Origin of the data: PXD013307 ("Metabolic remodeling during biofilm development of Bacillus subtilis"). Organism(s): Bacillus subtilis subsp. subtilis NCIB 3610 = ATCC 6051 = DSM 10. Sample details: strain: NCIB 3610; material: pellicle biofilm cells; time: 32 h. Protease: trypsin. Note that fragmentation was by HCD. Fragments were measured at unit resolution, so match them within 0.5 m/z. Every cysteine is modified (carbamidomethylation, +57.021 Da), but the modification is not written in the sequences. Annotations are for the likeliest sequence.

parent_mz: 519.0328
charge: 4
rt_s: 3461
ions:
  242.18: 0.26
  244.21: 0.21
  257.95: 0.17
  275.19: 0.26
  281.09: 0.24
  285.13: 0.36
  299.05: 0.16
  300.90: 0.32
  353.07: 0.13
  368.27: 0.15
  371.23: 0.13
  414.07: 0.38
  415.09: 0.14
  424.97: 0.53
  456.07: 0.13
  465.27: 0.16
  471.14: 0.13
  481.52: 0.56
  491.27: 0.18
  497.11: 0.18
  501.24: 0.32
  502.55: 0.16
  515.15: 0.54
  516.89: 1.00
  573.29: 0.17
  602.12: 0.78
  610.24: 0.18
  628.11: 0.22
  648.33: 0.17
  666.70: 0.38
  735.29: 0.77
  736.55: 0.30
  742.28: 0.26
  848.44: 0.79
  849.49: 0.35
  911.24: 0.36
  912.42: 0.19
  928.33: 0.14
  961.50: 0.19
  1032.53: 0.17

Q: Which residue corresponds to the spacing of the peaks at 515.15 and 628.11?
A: The separation is 112.96, consistent with leucine or isoleucine (L/I) at residue mass 113.08.

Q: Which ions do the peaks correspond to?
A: {"275.19": "y(2)", "648.33": "y(5)", "735.29": "y(6)", "368.27": "y(6)²⁺", "848.44": "y(7)", "424.97": "y(7)²⁺", "961.50": "y(8)", "481.52": "y(8)²⁺", "1032.53": "y(9)", "516.89": "y(9)²⁺", "573.29": "y(10)²⁺", "602.12": "y(11)²⁺", "666.70": "y(12)²⁺", "285.13": "b(2)", "414.07": "b(3)", "515.15": "b(4)", "628.11": "b(5)", "742.28": "b(6)", "928.33": "b(8)", "371.23": "y(3)-NH3", "501.24": "y(4)-H2O", "497.11": "b(4)-H2O", "610.24": "b(5)-H2O", "415.09": "b(3) isotope", "849.49": "y(7) isotope"}

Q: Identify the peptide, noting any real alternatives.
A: FHETLNEGLAILSEMIKK
Certainty: 0.99